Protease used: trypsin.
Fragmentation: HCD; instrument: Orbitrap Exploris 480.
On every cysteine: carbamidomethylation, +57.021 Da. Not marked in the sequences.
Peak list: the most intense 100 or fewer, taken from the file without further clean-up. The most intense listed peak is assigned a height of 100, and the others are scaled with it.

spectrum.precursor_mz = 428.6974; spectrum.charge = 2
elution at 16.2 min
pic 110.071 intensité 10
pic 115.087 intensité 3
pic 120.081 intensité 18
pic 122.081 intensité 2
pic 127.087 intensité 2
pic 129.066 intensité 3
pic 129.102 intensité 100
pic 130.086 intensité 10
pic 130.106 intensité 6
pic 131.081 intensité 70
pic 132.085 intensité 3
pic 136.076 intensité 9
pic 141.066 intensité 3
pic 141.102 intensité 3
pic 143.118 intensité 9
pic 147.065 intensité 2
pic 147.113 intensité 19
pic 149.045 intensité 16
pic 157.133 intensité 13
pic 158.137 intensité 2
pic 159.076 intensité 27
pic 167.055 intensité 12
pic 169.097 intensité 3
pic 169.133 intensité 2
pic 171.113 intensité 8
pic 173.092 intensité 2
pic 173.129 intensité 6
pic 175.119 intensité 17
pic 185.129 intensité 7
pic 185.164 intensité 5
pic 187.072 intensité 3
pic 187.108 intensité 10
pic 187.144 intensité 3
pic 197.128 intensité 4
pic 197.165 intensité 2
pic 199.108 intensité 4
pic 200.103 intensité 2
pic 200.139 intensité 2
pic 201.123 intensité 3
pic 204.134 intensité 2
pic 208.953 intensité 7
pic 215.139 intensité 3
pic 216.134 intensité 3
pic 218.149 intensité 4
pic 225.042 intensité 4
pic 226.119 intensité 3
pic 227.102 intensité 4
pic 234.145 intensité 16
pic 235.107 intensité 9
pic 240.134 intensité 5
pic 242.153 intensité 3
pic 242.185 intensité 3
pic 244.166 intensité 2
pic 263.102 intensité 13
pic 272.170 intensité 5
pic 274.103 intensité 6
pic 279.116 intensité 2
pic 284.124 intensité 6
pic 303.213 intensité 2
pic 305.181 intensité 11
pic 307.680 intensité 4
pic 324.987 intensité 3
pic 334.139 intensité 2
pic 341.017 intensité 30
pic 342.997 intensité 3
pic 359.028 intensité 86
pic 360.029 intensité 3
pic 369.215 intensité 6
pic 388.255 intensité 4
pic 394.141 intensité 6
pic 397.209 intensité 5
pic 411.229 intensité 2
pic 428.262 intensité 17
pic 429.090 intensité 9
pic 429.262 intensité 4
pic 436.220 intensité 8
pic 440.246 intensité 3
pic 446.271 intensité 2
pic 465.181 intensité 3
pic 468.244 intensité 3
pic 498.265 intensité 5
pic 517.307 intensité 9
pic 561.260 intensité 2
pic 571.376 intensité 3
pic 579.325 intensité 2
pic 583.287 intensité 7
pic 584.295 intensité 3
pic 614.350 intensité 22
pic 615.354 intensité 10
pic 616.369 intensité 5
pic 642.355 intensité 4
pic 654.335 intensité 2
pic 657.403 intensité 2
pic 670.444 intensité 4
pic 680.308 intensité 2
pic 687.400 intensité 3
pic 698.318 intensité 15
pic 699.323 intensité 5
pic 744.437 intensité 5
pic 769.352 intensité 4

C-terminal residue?
K = lysine.

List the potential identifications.
SADFMASK, probability 0.99

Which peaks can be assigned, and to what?
- y1-H2O, 129.10
- a2, 131.08
- b2, 159.08
- y1, 147.11
- F immonium, 120.08
- y2, 234.15
- y6, 698.32
- y3, 305.18
- y1-NH3, 130.09
- y4, 436.22
- y5, 583.29
- int. DFM, 394.14
- b3, 274.10
- y1-H2O M+1, 130.11
- y6 M+1, 699.32
- y7, 769.35
- y2-H2O, 216.13
- y5 M+1, 584.30
- a2 M+1, 132.09
- b2-H2O, 141.07
- int. ADFM, 465.18
- int. ADF, 334.14
- y6-H2O, 680.31

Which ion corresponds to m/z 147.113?
m/z 147.113: y1, the last residue (K), charge 1+.

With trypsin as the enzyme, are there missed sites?
It has none.